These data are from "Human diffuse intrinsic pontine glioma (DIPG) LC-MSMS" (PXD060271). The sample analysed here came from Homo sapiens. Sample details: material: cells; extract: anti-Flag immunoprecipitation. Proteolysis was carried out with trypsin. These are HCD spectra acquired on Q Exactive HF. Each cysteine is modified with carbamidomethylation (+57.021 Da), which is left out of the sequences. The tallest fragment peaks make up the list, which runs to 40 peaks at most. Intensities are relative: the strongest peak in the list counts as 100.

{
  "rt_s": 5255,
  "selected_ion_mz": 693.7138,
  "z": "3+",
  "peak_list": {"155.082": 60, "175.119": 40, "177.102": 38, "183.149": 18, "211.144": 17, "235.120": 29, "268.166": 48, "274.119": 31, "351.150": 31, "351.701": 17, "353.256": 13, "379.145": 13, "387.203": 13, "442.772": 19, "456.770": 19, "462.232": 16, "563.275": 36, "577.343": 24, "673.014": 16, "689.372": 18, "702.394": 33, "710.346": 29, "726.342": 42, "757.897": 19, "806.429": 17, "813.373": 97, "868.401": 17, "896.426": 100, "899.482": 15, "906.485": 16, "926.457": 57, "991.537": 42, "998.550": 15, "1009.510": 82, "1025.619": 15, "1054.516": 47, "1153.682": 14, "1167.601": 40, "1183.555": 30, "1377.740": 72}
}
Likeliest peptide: PGLLSPHPLLQLSYTATDR [near certain, 99%]
Mods: none
Matched intensity: 65%
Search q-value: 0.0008
Specificity: one end was not made by the enzyme
Labelled peaks:
mz,ion
155.08,b_2
175.12,y_1
183.15,internal PL-CO
211.14,internal PL
235.12,internal PH
268.17,b_3
351.70,b_7(2+)
456.77,b_9(2+)
462.23,y_4
563.28,y_5
577.34,b_11(2+)
689.37,y_12(2+)
702.39,b_7
726.34,y_6
757.90,y_13(2+)
806.43,y_14(2+)
813.37,y_7
906.49,y_16(2+)
926.46,y_8
991.54,y_18(2+)
1025.62,b_10
1054.52,y_9
1153.68,b_11
1167.60,y_10
1377.74,y_12